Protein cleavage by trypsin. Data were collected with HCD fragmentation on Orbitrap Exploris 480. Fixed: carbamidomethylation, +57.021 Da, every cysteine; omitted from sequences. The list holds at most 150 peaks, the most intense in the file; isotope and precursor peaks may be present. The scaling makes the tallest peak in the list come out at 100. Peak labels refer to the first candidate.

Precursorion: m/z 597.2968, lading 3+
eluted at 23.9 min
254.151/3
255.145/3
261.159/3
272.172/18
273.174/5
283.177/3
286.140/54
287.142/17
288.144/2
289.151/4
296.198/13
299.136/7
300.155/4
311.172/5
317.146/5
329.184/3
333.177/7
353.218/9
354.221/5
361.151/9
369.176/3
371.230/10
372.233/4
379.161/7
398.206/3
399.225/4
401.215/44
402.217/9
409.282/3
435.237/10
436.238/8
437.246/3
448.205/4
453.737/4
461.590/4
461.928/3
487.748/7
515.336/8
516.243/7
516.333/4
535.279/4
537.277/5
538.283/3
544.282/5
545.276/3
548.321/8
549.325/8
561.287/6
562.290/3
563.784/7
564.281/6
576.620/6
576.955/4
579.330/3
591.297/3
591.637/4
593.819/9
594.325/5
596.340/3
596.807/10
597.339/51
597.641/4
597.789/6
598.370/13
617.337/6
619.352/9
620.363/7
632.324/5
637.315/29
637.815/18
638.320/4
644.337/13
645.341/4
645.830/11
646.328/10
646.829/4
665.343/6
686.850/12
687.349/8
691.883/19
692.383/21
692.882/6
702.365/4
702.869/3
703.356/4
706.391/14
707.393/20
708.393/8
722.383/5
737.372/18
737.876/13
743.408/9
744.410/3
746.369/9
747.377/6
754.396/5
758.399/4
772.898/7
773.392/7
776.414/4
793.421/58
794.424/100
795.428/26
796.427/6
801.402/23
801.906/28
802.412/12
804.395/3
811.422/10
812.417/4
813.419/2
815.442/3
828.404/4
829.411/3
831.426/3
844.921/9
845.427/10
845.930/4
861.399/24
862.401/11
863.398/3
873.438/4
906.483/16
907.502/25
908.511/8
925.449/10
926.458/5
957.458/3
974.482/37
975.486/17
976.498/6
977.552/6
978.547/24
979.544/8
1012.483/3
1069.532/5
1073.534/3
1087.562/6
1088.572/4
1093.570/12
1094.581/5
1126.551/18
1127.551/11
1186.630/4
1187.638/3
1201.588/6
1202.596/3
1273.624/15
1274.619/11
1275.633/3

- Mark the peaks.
  401.215 is y3, 516.243 is y4, 644.337 is y5, 743.408 is y6, 906.483 is y7, 453.737 is y7^2, 1069.532 is y8, 1126.551 is y9, 563.784 is y9^2, 1273.624 is y10, 637.315 is y10^2, 686.850 is y11^2, 737.372 is y12^2, 772.898 is y13^2, 801.402 is y14^2, 844.921 is y15^2, 317.146 is b4, 299.136 is b4-H2O, 289.151 is a4, 591.297 is prec-H2O^3, 329.184 is GATV internal, 402.217 is y3 M+1, 564.281 is y9^2 M+1, 637.815 is y10^2 M+1, 638.320 is y10^2 M+2, 645.341 is y5 M+1, 687.349 is y11^2 M+1, 737.876 is y12^2 M+1, 744.410 is y6 M+1, 801.906 is y14^2 M+1, 802.412 is y14^2 M+2, 845.427 is y15^2 M+1, 845.930 is y15^2 M+2, 1127.551 is y9 M+1, 1274.619 is y10 M+1, 1275.633 is y10 M+2

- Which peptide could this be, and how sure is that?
  TSGATVFGYYVKDPER
Match probability: 99%
Also possible: none in contention
Probably mixed in: VDAISSALYPR/2 at m/z 596.32, with 272.172 is y2, 286.140 is b3, 399.225 is b4, 435.237 is y3, 548.321 is y4, 706.391 is y6, 793.421 is y7